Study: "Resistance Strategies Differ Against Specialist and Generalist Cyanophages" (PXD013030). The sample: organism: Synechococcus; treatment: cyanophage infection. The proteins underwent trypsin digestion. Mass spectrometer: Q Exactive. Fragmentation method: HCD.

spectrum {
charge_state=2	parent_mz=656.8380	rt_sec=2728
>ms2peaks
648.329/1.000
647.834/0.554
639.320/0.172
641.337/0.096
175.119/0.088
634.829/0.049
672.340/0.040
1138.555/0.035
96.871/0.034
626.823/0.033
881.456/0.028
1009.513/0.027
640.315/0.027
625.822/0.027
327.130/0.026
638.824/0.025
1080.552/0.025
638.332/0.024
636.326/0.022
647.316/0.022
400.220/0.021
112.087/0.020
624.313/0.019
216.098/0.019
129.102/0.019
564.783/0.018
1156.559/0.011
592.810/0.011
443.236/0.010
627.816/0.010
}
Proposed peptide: QSAGATRPTGPNR, 90%
PTMs: none
Elemental formula: C52H89N21O19
Monoisotopic mass: 1311.6644 Da
Precursor error: -2.2 ppm
Share of listed intensity explained: 80%
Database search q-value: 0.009
Residues the ladder does not order: A3-R7, P8-T9, G10-N12
Interpreted peaks:
175.119,y1
443.236,y4
641.337,y6
592.810,y12 2+
216.098,b2
672.340,b7
1138.555,b12
624.313,y6-NH3
881.456,y8-NH3
1009.513,y10-NH3
1080.552,y11-NH3
327.130,b4-NH3
647.834,prec-H2O 2+
648.329,prec-NH3 2+
112.087,R-NH3 immonium